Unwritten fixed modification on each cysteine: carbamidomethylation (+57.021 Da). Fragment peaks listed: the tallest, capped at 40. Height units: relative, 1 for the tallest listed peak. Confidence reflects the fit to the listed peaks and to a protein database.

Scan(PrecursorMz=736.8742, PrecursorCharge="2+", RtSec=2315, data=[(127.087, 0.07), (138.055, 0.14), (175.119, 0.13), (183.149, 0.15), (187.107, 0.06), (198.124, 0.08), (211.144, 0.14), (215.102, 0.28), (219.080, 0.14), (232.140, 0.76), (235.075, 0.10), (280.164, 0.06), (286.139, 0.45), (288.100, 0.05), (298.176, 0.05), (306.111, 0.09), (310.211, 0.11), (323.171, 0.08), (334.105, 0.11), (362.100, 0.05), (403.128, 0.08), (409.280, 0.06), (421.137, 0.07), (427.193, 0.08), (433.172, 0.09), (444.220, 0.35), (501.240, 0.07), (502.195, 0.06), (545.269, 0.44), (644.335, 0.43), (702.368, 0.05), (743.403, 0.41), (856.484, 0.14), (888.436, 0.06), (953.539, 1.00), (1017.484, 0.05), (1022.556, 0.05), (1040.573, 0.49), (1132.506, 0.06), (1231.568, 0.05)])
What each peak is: y1 +R (175.12) | y2 +G (232.14) | y4 +PD (444.22) | y5 +T (545.27) | y6 +V (644.34) | y7 +V (743.40) | y8 +I (856.48) | y9 +P (953.54) | y10 +S (1040.57) | b2 +VD (215.10) | b3 +A (286.14) | b4 +M(ox) (433.17) | y4-NH3 (427.19) | y10-H2O (1022.56) | b5-H2O (502.20) | a2 (187.11) | internal PI-CO (183.15) | internal PI (211.14) | internal AM(ox) (219.08) | internal M(ox)S (235.08) | internal SPI-H2O (280.16) | internal AM(ox)S-H2O (288.10) | internal SPI (298.18) | internal AM(ox)S (306.11) | internal PIV (310.21) | internal DAM(ox) (334.11) | internal PIVV (409.28) | internal DAM(ox)S (421.14)
Sequence: VDAM(ox)SPIVVTPDGR
ID confidence: almost certain
Chemical formula: C62H105N17O22S
Monoisotopic mass: 1471.7341 Da
Error: -0.2 ppm
Bonds covered: 11 of 13
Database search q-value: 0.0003
Protein: Plant heme peroxidase family profile domain-containing protein (PHATR_13244, B5Y3E9)
Protein's organism: Phaeodactylum tricornutum
Precursor neutral mass: 1471.734 Da
Order not fixed by the main ion series: V1-D2, P11-D12

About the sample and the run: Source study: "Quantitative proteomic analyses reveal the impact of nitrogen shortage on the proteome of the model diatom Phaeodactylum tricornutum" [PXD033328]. Derived from Phaeodactylum tricornutum. Experimental condition: strain: Pt1 CCMP2561; material: cells; time: 7 days. The proteins underwent trypsin digestion. Spectra from Q Exactive HF, fragmentation method HCD.